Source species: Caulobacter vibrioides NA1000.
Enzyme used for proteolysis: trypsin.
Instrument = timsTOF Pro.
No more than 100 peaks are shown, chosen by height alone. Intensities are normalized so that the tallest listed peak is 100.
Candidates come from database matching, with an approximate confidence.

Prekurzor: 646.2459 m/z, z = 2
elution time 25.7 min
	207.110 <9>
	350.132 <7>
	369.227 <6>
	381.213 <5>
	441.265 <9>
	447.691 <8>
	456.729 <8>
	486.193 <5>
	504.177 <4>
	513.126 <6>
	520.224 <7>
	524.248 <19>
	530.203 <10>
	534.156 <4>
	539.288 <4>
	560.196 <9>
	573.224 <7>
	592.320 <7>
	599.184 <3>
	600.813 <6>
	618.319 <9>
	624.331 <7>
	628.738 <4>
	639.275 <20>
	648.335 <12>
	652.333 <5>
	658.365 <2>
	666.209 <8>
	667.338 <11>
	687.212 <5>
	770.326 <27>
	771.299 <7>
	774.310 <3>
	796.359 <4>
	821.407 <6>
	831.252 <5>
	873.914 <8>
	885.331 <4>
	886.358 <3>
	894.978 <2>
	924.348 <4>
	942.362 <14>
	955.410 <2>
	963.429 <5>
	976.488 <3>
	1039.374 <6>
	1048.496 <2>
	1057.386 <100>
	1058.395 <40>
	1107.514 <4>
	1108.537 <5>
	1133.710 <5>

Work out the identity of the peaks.
207.110 a2, 350.132 b3, 504.177 b5-H2O, 524.248 y4, 639.275 y5, 770.326 y6, 885.331 y7, 924.348 y8-H2O, 942.362 y8, 1039.374 y9-H2O, 1057.386 y9, 1058.395 y9 13C

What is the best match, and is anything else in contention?
SFDGDMDDYAR [confident]

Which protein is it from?
ABC transporter ATP-binding protein (CCNA_01769, A0A0H3C913), residues 505 to 515.